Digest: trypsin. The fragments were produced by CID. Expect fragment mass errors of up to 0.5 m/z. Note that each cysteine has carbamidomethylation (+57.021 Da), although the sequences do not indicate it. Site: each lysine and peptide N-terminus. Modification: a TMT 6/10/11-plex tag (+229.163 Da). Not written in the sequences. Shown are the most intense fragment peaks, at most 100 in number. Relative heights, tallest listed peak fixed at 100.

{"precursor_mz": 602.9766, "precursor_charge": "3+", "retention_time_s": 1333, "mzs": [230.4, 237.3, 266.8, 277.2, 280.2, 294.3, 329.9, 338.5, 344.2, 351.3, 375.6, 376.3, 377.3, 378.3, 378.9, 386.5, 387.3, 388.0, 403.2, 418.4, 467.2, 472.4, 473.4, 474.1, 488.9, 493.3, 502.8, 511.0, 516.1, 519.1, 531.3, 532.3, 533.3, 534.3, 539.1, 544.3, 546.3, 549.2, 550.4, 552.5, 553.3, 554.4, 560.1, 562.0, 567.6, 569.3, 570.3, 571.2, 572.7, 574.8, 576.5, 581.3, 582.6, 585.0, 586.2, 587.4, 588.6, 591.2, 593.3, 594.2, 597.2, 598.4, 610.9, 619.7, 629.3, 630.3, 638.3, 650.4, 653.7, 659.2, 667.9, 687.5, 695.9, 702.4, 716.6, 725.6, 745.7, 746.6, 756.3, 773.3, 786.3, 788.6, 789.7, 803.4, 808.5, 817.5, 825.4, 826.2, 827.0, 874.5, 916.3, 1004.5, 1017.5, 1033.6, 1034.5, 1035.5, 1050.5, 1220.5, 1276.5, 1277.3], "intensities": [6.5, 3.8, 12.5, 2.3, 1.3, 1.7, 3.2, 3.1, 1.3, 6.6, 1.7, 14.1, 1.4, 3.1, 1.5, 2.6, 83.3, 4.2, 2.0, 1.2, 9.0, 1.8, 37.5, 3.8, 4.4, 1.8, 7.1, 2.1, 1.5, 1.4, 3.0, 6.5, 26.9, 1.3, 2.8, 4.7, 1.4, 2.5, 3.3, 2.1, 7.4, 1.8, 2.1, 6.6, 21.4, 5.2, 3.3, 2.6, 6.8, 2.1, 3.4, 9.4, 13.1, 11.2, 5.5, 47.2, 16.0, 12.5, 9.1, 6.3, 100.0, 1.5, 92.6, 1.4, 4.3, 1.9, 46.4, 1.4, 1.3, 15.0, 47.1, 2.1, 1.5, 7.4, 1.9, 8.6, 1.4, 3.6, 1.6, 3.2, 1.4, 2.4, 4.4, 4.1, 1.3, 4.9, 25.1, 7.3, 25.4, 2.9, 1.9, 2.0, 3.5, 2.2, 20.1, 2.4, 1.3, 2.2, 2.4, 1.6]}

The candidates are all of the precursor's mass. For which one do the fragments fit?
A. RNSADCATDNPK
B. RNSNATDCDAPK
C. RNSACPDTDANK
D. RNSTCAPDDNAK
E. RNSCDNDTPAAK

A

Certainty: very strong
What each peak is: 376.3 (y1); 377.3 (y1 iso1); 387.3 (b5++); 467.2 (b6++); 473.4 (y2); 502.8 (b7++); 553.3 (b8++); 587.4 (y3 or b3); 597.2 (parent-H2O+++); 610.9 (y9++ or b9++); 659.2 (b10-H2O++ or b10-NH3++); 667.9 (b10++); 702.4 (y4); 803.4 (y5); 874.5 (y6); 1004.5 (b7); 1017.5 (y7-NH3); 1034.5 (y7); 1035.5 (y7 iso1)